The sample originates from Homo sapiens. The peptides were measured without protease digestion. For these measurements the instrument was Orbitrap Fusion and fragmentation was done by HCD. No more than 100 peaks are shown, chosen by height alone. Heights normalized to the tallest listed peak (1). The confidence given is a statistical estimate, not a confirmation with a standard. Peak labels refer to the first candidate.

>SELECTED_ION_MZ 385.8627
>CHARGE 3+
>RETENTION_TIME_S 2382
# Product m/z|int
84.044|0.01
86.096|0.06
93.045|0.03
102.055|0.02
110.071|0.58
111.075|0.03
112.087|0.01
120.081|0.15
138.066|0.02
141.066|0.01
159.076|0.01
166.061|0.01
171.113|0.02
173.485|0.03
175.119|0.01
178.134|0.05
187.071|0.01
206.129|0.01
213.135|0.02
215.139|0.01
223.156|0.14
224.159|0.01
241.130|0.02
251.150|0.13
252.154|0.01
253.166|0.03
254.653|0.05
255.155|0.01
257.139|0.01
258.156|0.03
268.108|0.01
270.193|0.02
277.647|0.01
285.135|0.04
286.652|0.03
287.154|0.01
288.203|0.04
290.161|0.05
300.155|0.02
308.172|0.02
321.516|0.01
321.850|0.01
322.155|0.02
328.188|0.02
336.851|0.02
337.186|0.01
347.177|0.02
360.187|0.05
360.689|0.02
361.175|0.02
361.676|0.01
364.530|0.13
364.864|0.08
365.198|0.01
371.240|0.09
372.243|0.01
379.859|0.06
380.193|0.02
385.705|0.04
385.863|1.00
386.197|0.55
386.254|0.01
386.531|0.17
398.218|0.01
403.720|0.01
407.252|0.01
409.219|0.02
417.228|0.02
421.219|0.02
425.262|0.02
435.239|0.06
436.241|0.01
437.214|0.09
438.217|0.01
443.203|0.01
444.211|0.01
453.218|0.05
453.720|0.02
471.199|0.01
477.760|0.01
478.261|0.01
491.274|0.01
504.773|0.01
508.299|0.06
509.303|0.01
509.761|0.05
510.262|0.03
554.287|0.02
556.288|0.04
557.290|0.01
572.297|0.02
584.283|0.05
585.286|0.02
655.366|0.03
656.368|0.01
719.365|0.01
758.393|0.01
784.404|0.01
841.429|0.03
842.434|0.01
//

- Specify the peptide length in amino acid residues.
  The peptide is 9 residues long.

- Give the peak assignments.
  [(84.044, "immonium E-H2O"), (86.096, "immonium L/I"), (102.055, "immonium E"), (110.071, "immonium H"), (111.075, "immonium H isotope"), (112.087, "immonium R-NH3"), (120.081, "immonium F"), (159.076, "GE-CO internal"), (171.113, "LG internal"), (187.071, "GE internal"), (223.156, "a2"), (224.159, "a2 isotope"), (251.150, "b2"), (252.154, "b2 isotope"), (254.653, "y4-CH4SO++"), (255.155, "y4-CH4SO++ isotope"), (257.139, "FH-CO internal"), (258.156, "y2-CH4SO"), (270.193, "IR internal"), (285.135, "FH internal"), (286.652, "y4++"), (287.154, "y4++ isotope"), (290.161, "b3-H2O"), (300.155, "LGE internal"), (308.172, "b3"), (322.155, "y2"), (328.188, "y5-CH4SO++"), (360.187, "y5++"), (360.689, "y5++ isotope"), (361.175, "b6++"), (361.676, "b6++ isotope"), (364.530, "p-CH4SO+++"), (364.864, "p-CH4SO+++ isotope"), (365.198, "p-CH4SO+++ 2nd isotope"), (371.240, "y3-CH4SO"), (372.243, "y3-CH4SO isotope"), (379.859, "p-H2O+++"), (380.193, "p-H2O+++ isotope"), (385.863, "p+++"), (386.197, "p+++ isotope"), (386.531, "p+++ 2nd isotope"), (398.218, "FHI internal"), (407.252, "HIR internal"), (409.219, "a4"), (417.228, "y3-H2O"), (421.219, "y7-CH4SO++"), (435.239, "y3"), (436.241, "y3 isotope"), (437.214, "b4"), (438.217, "b4 isotope"), (453.218, "y7++"), (453.720, "y7++ isotope"), (471.199, "GEFH internal"), (477.760, "y8-CH4SO++"), (478.261, "y8-CH4SO++ isotope"), (508.299, "y4-CH4SO"), (509.303, "y4-CH4SO isotope"), (509.761, "y8++"), (510.262, "y8++ isotope"), (554.287, "y4-H2O"), (556.288, "a5"), (557.290, "a5 isotope"), (572.297, "y4"), (584.283, "b5"), (585.286, "b5 isotope"), (655.366, "y5-CH4SO"), (656.368, "y5-CH4SO isotope"), (719.365, "y5"), (841.429, "y7-CH4SO"), (842.434, "y7-CH4SO isotope")]

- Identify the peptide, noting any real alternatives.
  1. HLGEFHIRM(ox), probability 0.99

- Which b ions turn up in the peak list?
  b2, b3, b4, b5 and b6.

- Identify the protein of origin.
  RIPOR family member 3 (RIPOR3, Q96MK2), residues 200 to 208.